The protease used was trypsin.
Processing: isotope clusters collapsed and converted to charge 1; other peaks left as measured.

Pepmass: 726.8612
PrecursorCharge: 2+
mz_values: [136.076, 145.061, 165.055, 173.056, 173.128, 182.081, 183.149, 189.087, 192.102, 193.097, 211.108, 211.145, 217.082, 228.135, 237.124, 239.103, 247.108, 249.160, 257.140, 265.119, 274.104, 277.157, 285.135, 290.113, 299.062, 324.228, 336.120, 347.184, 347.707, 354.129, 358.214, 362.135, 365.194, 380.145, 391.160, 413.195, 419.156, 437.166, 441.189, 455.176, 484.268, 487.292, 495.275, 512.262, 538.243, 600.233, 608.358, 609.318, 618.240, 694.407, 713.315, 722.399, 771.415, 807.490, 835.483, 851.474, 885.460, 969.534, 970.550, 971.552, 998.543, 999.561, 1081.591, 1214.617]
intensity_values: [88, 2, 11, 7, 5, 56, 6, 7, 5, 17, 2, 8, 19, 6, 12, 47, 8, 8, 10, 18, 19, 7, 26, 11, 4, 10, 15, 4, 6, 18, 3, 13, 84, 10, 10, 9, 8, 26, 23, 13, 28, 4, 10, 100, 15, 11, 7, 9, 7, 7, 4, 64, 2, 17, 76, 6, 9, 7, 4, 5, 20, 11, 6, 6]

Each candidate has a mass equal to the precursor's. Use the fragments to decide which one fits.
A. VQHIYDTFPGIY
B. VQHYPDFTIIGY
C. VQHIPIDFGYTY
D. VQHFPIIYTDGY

D, VQHFPIIYTDGY.

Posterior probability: 0.99
Peaks accounted for: 512.262 is b4 | 136.076 is immonium Y | 365.194 is b3 | 835.483 is b7 | 722.399 is b6 | 182.081 is y1 | 239.103 is y2 | 484.268 is a4 | 285.135 is int. HF | 437.166 is y4-H2O | 998.543 is b8 | 274.104 is int. TDG | 217.082 is int. TD | 354.129 is y3 | 265.119 is int. YT | 807.490 is a7 | 336.120 is y3-H2O | 455.176 is y4 | 362.135 is int. YTD-H2O | 237.124 is int. YT-CO | 600.233 is y5-H2O | 380.145 is int. YTD | 324.228 is int. PII | 257.140 is int. HF-CO | 495.275 is int. HFPI | 609.318 is b5 | 413.195 is int. QHF | 247.108 is int. YT-H2O | 249.160 is int. IY-CO | 211.145 is int. PI | 173.056 is int. DG | 694.407 is a6 | 189.087 is int. TD-CO | 277.157 is int. IY | 618.240 is y5 | 1081.591 is b9-H2O | 1214.617 is b10 | 228.135 is b2 | 183.149 is int. PI-CO | 971.552 is a8 isotope | 970.550 is a8 | 347.184 is b3-H2O | 487.292 is int. PIIY | 713.315 is y6-H2O | 358.214 is int. FPI | 211.108 is b2-NH3 | 145.061 is int. DG-CO